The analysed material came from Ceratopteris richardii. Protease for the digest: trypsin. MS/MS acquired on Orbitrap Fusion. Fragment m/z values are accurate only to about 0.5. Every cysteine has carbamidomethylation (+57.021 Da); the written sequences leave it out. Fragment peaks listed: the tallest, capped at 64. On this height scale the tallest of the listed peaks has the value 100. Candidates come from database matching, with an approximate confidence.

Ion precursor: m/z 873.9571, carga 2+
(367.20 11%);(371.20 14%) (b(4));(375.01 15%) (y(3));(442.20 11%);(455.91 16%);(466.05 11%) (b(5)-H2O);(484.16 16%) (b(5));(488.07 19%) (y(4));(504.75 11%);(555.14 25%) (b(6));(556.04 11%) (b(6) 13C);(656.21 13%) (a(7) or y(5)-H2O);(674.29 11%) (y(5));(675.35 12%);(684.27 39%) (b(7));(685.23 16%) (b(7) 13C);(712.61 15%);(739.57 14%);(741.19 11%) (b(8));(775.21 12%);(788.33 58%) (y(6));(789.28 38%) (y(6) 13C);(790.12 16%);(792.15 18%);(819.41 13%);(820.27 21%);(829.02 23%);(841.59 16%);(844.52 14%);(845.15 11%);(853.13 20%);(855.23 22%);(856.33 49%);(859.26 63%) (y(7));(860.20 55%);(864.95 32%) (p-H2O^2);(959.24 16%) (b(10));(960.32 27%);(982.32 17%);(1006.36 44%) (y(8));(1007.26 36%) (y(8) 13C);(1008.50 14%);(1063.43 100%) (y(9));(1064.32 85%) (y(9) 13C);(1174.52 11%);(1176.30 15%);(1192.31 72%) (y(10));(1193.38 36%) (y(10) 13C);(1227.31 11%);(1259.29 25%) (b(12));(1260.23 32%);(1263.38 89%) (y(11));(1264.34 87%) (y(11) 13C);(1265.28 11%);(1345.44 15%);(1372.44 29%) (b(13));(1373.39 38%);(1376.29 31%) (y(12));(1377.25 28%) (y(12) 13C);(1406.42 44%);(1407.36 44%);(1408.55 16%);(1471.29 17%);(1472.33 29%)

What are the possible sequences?
1. VAEAIAEGFANWLVEK [99%]

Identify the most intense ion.
The peak at m/z 1063.43 is assigned to y(9), which represents the last 9 residues (GFANWLVEK), charge 1+.

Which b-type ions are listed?
b4, b5, b6, b7, b8, b10, b12 and b13.